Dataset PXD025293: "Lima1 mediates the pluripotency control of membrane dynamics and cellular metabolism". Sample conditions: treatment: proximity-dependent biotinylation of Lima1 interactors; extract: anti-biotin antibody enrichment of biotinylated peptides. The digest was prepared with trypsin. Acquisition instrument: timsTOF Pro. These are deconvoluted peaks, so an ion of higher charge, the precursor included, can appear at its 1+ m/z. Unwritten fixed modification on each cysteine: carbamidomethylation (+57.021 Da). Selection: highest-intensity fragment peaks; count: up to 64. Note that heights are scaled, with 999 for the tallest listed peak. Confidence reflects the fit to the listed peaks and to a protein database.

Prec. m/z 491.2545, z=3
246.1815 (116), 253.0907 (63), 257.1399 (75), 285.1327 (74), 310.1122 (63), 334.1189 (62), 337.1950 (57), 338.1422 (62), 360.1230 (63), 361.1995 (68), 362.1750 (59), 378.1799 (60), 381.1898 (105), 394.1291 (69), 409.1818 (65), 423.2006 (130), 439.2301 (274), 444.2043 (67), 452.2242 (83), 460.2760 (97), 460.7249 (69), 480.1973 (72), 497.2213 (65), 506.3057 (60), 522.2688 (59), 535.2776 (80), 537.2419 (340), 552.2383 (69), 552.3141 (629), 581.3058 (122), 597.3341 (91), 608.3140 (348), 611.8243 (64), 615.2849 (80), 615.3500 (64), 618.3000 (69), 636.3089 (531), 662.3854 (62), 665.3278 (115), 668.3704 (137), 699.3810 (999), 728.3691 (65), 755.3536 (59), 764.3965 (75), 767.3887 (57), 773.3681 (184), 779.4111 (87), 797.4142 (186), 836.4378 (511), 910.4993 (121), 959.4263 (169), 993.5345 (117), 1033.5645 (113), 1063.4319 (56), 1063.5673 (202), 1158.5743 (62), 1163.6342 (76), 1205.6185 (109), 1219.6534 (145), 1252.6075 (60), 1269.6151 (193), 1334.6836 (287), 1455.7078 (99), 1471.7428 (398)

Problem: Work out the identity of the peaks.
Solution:
253.0907	b2
257.1399	HF-CO internal
285.1327	HF internal
310.1122	b3
378.1799	b8-H2O++
381.1898	a4
409.1818	b4
439.2301	y3
460.7249	b9++
537.2419	b6
552.3141	y4
608.3140	a7
618.3000	b7-H2O
636.3089	b7
699.3810	y5
755.3536	b8-H2O
773.3681	b8
836.4378	y6
1063.5673	y9
1219.6534	y11
1334.6836	y12
1471.7428	prec

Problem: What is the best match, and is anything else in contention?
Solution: HDGVAGVHFIYTR
Estimated confidence: 99%
Close rivals: n/a

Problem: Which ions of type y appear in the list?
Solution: y3, y4, y5, y6, y9, y11 and y12.

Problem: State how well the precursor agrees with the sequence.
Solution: Since the calculated m/z is 491.2529, the error works out to +3.3 ppm.

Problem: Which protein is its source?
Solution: Heterogeneous nuclear ribonucleoprotein F (Hnrnpf, Q9Z2X1), residues 37 to 49.